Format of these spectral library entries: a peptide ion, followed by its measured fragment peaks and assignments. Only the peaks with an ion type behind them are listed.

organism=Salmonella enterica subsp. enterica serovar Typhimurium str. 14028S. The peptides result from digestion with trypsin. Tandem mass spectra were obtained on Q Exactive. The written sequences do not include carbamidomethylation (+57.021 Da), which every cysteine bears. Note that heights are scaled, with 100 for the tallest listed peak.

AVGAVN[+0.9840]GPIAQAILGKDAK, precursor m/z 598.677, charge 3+
- m=129.102 h=9 "y_1-H2O"
- m=143.118 h=61 "a_2"
- m=171.113 h=27 "b_2"
- m=218.150 h=19 "y_2"
- m=228.135 h=29 "b_3"
- m=271.177 h=12 "a_4"
- m=299.170 h=17 "b_4"
- m=518.293 h=17 "y_5"
- m=744.461 h=13 "y_7"
- m=812.455 h=22 "y_17++"
- m=815.497 h=27 "y_8"
- m=1014.597 h=55 "y_10"
- m=1224.737 h=47 "y_12"
- m=1281.755 h=73 "y_13"
- m=1396.778 h=100 "y_14"
- m=1495.848 h=52 "y_15"
Conf.: probable

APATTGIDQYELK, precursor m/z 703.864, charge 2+
- m=129.103 h=10 "y_1-H2O"
- m=130.087 h=8 "y_1-NH3"
- m=136.076 h=5 "Imm-Y"
- m=141.103 h=58 "a_2"
- m=147.113 h=13 "y_1"
- m=169.097 h=67 "b_2"
- m=222.124 h=7 "b_3-H2O"
- m=240.135 h=25 "b_3"
- m=252.135 h=15 "int(PAT-H2O)"
- m=260.197 h=19 "y_2"
- m=270.144 h=15 "int(PAT)"
- m=323.171 h=13 "b_4-H2O"
- m=341.181 h=12 "b_4"
- m=389.239 h=7 "y_3"
- m=424.219 h=7 "b_5-H2O"
- m=552.303 h=11 "y_4"
- m=663.338 h=6 "y_5-NH3"
- m=680.361 h=18 "y_5"
- m=694.854 h=12 "p-H2O++"
- m=795.386 h=37 "y_6"
- m=908.466 h=11 "y_7"
- m=965.492 h=89 "y_8"
- m=1048.527 h=8 "y_9-H2O"
- m=1066.544 h=98 "y_9"
- m=1167.589 h=100 "y_10"
- m=1238.628 h=66 "y_11"
- m=1317.667 h=45 "y_12-H2O"
- m=1335.682 h=79 "y_12"
- m=1406.718 h=43 "p"
Conf.: secure

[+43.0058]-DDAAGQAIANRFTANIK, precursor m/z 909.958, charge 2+
- m=129.102 h=15 "y_1-H2O"
- m=147.113 h=27 "y_1"
- m=260.197 h=15 "y_2"
- m=274.067 h=27 "b_2"
- m=345.104 h=88 "b_3"
- m=416.141 h=52 "b_4"
- m=601.222 h=13 "b_6"
- m=672.260 h=55 "b_7"
- m=785.345 h=12 "b_8"
- m=963.540 h=13 "y_8"
- m=1034.582 h=35 "y_9"
- m=1147.662 h=45 "y_10"
- m=1218.695 h=47 "y_11"
- m=1273.608 h=14 "b_12"
- m=1346.755 h=13 "y_12"
- m=1374.637 h=13 "b_13"
- m=1386.760 h=17 "y_13-NH3"
- m=1403.783 h=100 "y_13"
- m=1474.830 h=52 "y_14"
- m=1545.844 h=92 "y_15"
- m=1559.706 h=40 "b_15"
- m=1660.870 h=87 "y_16"
- m=1672.810 h=13 "b_16"
Conf.: probable